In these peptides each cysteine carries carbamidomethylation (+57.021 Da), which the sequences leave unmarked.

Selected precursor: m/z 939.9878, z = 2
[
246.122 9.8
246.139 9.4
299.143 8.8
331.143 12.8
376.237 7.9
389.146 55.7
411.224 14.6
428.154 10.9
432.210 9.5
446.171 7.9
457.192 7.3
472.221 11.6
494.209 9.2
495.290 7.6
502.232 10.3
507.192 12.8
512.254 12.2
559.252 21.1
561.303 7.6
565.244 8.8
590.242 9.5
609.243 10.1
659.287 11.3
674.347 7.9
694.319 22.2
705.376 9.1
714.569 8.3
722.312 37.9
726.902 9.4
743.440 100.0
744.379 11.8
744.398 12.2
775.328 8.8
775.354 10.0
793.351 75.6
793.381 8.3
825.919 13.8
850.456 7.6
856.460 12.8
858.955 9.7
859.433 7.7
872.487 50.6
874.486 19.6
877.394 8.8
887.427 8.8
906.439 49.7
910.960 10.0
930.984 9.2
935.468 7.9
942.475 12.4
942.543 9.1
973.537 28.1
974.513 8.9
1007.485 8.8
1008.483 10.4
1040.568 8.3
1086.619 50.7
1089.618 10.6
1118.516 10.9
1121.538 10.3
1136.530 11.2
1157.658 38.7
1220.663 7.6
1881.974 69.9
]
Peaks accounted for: y7 (743.440) | y8 (872.487) | y9 (973.537) | y10 (1086.619) | y11 (1157.658) | y15²⁺ (825.919) | b3 (389.146) | b4 (502.232) | b5 (559.252) | b6 (722.312) | b7 (793.351) | b8 (906.439) | b9 (1007.485) | b10 (1136.530) | b7-H2O (775.354) | b10-H2O (1118.516) | a6 (694.319) | precursor-H2O²⁺ (930.984) | internal CLG (331.143) | internal CLGY (494.209) | b9 M+1 (1008.483)
Best hit: DICLGYALTEPSLATVR
Est. probability: 0.99
PTMs: only the fixed ones
Matched intensity: 57%
Bonds covered: 9 of 16
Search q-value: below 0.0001
Protein: Aldo-keto reductase family protein (CCNA_02590, A0A0H3C9H2)
Species: Caulobacter vibrioides
Neutral mass: 1877.961 Da
Residues the ladder does not order: D1-I2, P11-R17

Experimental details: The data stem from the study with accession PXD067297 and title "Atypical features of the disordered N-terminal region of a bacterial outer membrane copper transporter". This one is from Caulobacter vibrioides NA1000. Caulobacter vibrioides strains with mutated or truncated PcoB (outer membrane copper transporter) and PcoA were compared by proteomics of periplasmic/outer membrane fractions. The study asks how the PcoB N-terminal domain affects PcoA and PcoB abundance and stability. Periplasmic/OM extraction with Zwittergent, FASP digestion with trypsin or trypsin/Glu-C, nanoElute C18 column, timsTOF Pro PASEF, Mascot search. Experimental condition: strain: NA1000; medium: PYE. Enzyme: trypsin. Instrument: timsTOF Pro.